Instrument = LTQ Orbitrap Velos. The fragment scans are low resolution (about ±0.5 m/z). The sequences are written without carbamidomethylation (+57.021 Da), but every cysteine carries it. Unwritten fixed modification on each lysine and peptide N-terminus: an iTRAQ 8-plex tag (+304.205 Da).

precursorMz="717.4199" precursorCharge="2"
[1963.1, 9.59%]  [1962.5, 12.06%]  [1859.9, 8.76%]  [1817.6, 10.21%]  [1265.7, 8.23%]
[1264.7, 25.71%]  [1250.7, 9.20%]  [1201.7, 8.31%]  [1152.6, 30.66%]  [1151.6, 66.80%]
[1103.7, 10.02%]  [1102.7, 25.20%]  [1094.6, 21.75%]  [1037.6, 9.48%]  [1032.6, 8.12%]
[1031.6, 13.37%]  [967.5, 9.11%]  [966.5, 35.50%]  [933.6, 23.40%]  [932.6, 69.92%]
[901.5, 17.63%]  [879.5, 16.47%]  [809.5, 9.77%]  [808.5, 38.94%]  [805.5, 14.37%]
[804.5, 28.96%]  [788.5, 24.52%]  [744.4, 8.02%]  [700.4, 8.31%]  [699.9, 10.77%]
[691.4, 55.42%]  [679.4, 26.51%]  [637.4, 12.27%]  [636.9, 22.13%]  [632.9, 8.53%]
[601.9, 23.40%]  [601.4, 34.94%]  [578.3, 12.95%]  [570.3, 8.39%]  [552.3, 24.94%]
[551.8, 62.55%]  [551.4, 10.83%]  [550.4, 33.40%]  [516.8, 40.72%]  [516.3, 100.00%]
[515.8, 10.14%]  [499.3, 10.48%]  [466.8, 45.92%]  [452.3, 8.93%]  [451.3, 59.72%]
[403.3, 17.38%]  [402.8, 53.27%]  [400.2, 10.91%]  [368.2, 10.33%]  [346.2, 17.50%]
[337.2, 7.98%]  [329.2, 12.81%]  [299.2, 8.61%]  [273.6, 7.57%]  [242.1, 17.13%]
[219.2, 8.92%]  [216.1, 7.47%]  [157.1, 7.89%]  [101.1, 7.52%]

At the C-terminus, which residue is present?
That is lysine (K).

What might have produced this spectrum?
- VELAS(+79.97)VK 0.98

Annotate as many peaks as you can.
932.6 = y6-98; 451.3 = y1; 402.8 = y5-98^2; 466.8 = y6-98^2; 550.4 = y2; 788.5 = y4; 933.6 = y6-98+i; 901.5 = y5; 551.4 = y2+i; 515.8 = y6^2; 452.3 = y1+i; 700.4 = y3-17

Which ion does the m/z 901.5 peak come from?
The m/z 901.5 peak is y5, meaning the last 5 residues (LASVK), charge 1+.